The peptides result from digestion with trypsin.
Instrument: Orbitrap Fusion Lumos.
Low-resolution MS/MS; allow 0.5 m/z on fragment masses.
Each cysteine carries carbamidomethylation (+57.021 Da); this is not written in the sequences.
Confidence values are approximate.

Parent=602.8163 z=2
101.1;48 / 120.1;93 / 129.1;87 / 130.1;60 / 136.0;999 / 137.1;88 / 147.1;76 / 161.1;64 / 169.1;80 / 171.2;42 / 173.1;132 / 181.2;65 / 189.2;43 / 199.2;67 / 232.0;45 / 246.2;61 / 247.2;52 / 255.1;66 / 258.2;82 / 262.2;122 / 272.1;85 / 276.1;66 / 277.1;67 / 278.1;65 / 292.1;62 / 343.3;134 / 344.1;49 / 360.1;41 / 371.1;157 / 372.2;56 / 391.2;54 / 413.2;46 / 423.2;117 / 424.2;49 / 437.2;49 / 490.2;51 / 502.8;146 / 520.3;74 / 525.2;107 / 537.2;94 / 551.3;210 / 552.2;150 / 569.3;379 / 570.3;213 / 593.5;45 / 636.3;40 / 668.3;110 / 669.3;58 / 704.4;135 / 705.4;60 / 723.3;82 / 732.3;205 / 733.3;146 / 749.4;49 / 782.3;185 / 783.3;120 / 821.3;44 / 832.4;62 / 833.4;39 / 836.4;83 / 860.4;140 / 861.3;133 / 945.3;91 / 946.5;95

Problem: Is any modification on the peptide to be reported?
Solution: Yes, the peptide bears oxidation on M1.

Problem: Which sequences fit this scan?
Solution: M(ox)EFLVEPVPK
Confidence: fairly high, 95%
Lower-ranked matches: none

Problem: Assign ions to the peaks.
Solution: 569.3 = y(5), 551.3 = y(5)-H2O, 343.3 = y(3), 423.2 = y(4)-NH3, 668.3 = y(6), 537.2 = b(4), 129.1 = y(1)-H2O, 147.1 = y(1), 277.1 = b(2), 669.3 = y(6) M+1, 391.2 = y(7) 2+, 636.3 = b(5)